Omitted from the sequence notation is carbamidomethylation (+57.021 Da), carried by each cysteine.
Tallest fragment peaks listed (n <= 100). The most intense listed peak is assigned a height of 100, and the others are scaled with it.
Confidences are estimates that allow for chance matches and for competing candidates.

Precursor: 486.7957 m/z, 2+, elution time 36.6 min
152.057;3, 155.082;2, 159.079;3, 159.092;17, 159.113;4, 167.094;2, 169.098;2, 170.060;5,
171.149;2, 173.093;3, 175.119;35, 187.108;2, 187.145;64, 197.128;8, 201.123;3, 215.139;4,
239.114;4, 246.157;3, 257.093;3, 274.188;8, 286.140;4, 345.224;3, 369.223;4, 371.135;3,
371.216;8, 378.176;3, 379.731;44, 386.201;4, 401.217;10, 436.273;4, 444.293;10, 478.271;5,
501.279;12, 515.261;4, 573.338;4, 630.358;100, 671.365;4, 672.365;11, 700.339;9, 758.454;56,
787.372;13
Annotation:
175.119,y1
246.157,y2
345.224,y3
444.293,y4
573.338,y5
630.358,y6
758.454,y7
379.731,y7++
436.273,y8++
215.139,b2
371.216,y7-NH3++
197.128,b2-H2O
187.145,a2
286.140,internal-GEV
Top hit: TLKGEVVAR (confidence 99%)
Mods: none
Matched intensity: 70%
Bond coverage: 8 of 8
Protein match: Bifunctional uridylyltransferase/uridylyl-removing enzyme (glnD, Q5LWE5)
Location: 787-795
Species: Ruegeria pomeroyi
Precursor neutral mass: 971.577 Da
Residues whose order the peaks leave open: none
Likely interfering peptide: WSNANPER/2 at m/z 487.23, with y3 401.217, y4 515.261, y6 700.339, y7 787.372

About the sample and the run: The study's record names Alteromonas macleodii and Ruegeria pomeroyi DSS-3. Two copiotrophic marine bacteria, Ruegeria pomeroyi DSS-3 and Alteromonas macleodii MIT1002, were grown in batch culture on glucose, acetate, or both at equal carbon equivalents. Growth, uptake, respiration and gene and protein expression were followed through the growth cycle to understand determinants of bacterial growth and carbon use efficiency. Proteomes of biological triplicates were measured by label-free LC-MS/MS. Digestion of the proteins employed trypsin. Spectrometer: Orbitrap Fusion.